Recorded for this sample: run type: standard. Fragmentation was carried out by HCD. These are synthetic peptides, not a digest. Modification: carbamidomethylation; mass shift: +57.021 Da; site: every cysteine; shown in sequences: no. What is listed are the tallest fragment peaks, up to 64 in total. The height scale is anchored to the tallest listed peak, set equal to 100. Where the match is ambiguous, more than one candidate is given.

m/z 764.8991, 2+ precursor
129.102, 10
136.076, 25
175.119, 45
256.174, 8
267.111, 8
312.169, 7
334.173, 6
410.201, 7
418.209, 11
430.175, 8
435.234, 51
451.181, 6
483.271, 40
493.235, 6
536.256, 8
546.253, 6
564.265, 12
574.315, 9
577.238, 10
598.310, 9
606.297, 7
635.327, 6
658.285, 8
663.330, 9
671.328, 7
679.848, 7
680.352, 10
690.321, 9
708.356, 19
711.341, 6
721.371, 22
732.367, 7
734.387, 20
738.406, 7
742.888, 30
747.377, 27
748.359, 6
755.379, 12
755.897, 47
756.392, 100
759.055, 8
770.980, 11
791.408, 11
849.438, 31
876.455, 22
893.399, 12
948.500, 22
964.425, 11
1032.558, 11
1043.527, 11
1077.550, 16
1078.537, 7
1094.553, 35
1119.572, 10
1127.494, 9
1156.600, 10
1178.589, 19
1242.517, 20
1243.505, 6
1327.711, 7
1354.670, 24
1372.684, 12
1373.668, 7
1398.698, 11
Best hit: IGYTEVQFRPYR
Confidence: 99%
PTMs: none | Monoisotopic mass: 1527.7834 Da | Error: +0.2 ppm | Order not fixed by the main ion series: T4-E5, F8-R9, P10-Y11
Explained peaks: prec-NH3++ = 756.392, y3 = 435.234, prec-H2O++ = 755.897, y1 = 175.119, y7++ = 483.271, b9 = 1094.553, y6-NH3 = 849.438, Y immonium = 136.076, b11 = 1354.670, y5-NH3 = 721.371, y7-NH3 = 948.500, y11++ = 708.356, y9-NH3 = 1178.589, b9-NH3 = 1077.550, b5 = 564.265, y3-NH3 = 418.209, b7 = 791.408, y11-NH3 = 1398.698, y10++ 13C = 680.352, y9++ = 598.310, y4-NH3 = 574.315, b6 = 663.330, y10++ = 679.848, y5 = 738.406, y10-NH3++ = 671.328, int. GYTE = 451.181, b3 = 334.173, b5-H2O = 546.253